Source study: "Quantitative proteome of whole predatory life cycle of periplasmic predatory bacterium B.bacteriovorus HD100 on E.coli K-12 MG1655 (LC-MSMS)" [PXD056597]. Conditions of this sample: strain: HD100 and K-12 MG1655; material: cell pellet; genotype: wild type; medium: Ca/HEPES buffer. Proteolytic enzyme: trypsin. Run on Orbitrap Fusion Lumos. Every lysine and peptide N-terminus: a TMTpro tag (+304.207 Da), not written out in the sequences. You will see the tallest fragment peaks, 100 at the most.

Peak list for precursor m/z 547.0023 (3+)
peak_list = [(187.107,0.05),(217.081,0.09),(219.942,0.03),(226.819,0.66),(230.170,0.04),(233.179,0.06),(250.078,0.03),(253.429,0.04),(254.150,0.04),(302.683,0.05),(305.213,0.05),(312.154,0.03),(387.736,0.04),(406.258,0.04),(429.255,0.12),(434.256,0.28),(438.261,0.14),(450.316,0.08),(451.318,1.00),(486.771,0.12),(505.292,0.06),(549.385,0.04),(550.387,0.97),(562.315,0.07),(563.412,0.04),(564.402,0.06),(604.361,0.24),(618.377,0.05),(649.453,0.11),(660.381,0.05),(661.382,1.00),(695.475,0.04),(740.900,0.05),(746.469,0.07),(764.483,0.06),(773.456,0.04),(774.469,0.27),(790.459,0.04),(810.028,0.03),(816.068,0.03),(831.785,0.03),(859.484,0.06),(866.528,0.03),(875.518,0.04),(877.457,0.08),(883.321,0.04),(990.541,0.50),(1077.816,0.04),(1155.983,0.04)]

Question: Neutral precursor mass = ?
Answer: Mass (neutral) 1637.985 Da, computed as (m/z − 1.00728) × 3.

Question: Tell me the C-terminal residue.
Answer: Lysine [K].

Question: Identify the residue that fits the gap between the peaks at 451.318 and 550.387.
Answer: The spacing comes out at 99.069. That corresponds to valine (V), residue mass 99.068.

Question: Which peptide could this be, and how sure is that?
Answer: EIGGLTDVVK
Confidence in the match: 99%

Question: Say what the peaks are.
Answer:
y1	451.318
y2	550.387
y3	649.453
y4	764.483
b1	434.256
b3	604.361
b4	661.382
b5	774.469
b6	875.518
b7	990.541
y4-H2O	746.469
a1	406.258
internal-TD	217.081
whole tag	305.213

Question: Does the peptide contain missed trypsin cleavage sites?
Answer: Count: 0.